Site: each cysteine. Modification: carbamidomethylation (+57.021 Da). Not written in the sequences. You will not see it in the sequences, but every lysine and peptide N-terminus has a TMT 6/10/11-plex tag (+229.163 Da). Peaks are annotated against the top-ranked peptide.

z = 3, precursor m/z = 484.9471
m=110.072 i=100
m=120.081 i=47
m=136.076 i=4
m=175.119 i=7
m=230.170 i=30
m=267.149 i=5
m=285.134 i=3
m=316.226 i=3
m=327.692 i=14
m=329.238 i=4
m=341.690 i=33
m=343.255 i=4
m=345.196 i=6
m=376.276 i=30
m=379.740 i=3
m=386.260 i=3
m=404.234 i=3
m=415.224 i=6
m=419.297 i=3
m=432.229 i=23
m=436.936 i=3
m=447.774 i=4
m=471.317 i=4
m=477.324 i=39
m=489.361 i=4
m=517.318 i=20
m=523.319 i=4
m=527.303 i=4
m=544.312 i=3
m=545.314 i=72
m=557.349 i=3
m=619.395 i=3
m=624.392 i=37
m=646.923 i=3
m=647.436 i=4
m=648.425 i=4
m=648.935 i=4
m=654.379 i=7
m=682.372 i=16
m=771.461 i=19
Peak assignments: 376.276 [y1] | 477.324 [y2] | 624.392 [y3] | 771.461 [y4] | 345.196 [b1] | 432.229 [b2] | 545.314 [b3] | 682.372 [b4] | 341.690 [b4^2+] | 415.224 [b5^2+] | 527.303 [b3-18] | 404.234 [a2] | 517.318 [a3] | 654.379 [a4] | 285.134 [int. HF] | 110.072 [H immonium] | 120.081 [F immonium] | 230.170 [cleaved tag]
Call: DSLHFFTK
Certainty: high, 99%
PTMs: only the fixed ones | Chemical formula: C63[13C]8H107N13[15N]2O17 | Cleavages seen: 7 of 7 | Source protein: Guanine nucleotide-binding protein-like 3 (Gnl3, Q8CI11) | Organism: Mus musculus | Precursor neutral mass: 1451.819 Da | Order taken from the database: none

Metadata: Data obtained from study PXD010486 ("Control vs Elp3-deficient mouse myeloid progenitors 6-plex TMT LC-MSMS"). The material is from Mus musculus. Sample conditions: material: bone marrow myeloid progenitor cells (Lineage- Sca1- Kit+); genotypes mixed: control (Elp3 floxed) and Elp3-deficient (Elp3 floxed vav-iCre), 3 each. Protease: trypsin. Instrument for these spectra: Q Exactive.